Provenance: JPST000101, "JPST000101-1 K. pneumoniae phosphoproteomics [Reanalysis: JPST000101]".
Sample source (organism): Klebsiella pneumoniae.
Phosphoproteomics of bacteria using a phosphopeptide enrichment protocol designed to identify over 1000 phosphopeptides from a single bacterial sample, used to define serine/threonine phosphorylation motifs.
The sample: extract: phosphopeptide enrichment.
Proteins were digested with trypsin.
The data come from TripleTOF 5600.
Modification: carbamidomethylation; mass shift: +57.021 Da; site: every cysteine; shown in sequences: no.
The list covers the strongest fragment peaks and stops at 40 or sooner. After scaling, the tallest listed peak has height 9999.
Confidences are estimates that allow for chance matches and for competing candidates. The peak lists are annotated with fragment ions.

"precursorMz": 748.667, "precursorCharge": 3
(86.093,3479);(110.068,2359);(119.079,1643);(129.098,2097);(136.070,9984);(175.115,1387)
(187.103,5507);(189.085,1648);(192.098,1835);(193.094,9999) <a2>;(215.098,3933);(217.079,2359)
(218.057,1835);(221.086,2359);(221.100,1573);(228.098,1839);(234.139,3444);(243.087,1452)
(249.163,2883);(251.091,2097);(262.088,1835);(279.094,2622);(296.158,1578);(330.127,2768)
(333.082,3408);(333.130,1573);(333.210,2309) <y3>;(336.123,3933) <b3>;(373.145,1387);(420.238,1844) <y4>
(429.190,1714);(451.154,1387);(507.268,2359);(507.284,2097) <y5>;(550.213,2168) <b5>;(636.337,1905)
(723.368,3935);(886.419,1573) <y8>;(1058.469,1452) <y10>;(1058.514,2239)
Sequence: GYDVDVLYTCGDYSESSVSK
Match confidence: 90%
Modifications: only the fixed ones; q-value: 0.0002; Order taken from the database: G1-D3, V4-D5, V6-C10, G11-D12, Y13-E15, V18-K20